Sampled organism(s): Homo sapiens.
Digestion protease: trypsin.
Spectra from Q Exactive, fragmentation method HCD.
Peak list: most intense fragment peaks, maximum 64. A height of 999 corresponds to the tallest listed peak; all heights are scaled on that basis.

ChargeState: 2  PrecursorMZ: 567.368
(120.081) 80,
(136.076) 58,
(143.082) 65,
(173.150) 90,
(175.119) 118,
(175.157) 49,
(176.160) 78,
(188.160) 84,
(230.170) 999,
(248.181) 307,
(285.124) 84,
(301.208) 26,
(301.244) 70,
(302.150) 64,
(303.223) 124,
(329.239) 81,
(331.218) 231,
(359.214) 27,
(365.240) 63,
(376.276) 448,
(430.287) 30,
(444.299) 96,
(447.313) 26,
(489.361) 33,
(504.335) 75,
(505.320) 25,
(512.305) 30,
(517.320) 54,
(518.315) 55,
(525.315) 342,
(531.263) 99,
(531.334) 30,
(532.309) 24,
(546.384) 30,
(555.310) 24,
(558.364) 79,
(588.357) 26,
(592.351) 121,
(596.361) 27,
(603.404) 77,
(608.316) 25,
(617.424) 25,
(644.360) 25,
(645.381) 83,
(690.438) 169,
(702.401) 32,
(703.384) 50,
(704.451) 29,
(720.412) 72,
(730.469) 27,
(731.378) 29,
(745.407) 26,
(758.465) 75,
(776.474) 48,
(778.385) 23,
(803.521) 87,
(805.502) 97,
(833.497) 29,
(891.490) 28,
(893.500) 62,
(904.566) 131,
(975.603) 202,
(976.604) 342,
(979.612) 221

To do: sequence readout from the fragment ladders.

Given a precursor m/z of 567.368 and a charge of 2+, the neutral mass equals 1132.721 Da.

y series | from C-terminus | start H2O + H+ (19.018):
y1 376.276: +357.258 = K(+229.16)
y2 489.361: +113.085 = L/I
y3 546.384: +57.023 = G
y4 603.404: +57.020 = G
y5 690.438: +87.034 = S
y6 803.521: +113.083 = L/I
The last y ion falls 330.21 short of MH+, which corresponds to T with the terminal +229.16

b ions read from the N-terminal end; the starting point is a proton (1.007):
b1 331.218: +330.211 = T with the terminal +229.16
b2 444.299: +113.081 = L/I
b3 531.334: +87.035 = S
b4 588.357: +57.023 = G
b5 645.381: +57.024 = G
b6 758.465: +113.084 = L/I
From the end of the b ladder to the whole peptide (MH+, less water): 357.25 = K(+229.16)

(tmt)-TLSGGIK(tmt), calculated mass 1132.722 Da, is the peptide that was matched. Note that the steps do not separate L from I.

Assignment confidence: near certain, 99%
Assignments:
m/z 230.170: whole tag
m/z 303.223: a1
m/z 331.218: b1
m/z 376.276: y1
m/z 444.299: b2
m/z 489.361: y2
m/z 531.334: b3
m/z 546.384: y3
m/z 558.364: p-H2O(2+)
m/z 588.357: b4
m/z 603.404: y4
m/z 645.381: b5
m/z 690.438: y5
m/z 730.469: a6
m/z 758.465: b6
m/z 803.521: y6